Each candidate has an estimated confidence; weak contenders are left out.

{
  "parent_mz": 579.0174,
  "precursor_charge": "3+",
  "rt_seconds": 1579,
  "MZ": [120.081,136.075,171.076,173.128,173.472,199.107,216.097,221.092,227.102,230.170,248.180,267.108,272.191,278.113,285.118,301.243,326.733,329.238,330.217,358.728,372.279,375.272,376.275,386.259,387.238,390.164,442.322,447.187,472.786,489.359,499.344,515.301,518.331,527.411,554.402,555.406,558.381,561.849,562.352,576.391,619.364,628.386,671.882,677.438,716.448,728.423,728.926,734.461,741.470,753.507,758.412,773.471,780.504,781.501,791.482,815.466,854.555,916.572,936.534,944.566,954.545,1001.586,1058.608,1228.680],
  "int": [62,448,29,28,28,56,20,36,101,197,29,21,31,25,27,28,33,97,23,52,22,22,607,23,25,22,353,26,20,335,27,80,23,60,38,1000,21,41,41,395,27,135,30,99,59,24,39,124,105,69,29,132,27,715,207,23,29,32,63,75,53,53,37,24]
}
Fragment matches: 376.275 y1; 489.359 y2; 576.391 y3; 677.438 y4; 734.461 y5; 791.482 y6; 954.545 y7; 329.238 b1; 442.322 b2; 555.406 b3; 781.501 b5; 944.566 b6; 1001.586 b7; 1058.608 b8; 558.381 y3-H2O; 330.217 y4-H2O^2+; 716.448 y5-H2O; 358.728 y5-H2O^2+; 773.471 y6-H2O; 387.238 y6-H2O^2+; 936.534 y7-H2O; 1228.680 b10-H2O; 301.243 a1; 527.411 a3; 753.507 a5; 916.572 a6; 199.107 internal PQ(deam)-CO; 216.097 internal GGT; 221.092 internal YG; 227.102 internal PQ(deam); 278.113 internal YGG; 390.164 internal PQ(deam)Y; 447.187 internal PQ(deam)YG; 136.075 imm Y; 230.170 cleaved tag
Suggested sequence: (tmt)-VLIPQ(deam)YGGTSIK(tmt) (near certain, 99%)
Mods: a TMT 6/10/11-plex tag on the N-terminus, deamidation on Q5 and a TMT 6/10/11-plex tag on K12
Chemical formula: C75[13C]8H137N15[15N]2O22
Calculated monoisotopic mass: 1734.0333 Da
Mass error: -1.7 ppm
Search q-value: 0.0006
Protein match: Putative mitochondrial 10 kDa heat shock protein (CTHT_0031390, G0S4L1)
Position in protein: 74-85
Organism: Chaetomium thermophilum
Order not shown by the fragments: P4-Q5

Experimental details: The sample was prepared from Thermochaetoides thermophila. Experimental condition: strain: CGMCC 3.17990; material: mycelium; medium: CCM medium; time: 3 days growth; temperature: 30, 50 and 55 °C mixed in one TMT set; fraction: 15. Cleaved with trypsin. Mass spectrometer: Q Exactive Plus. Fragmentation method: HCD.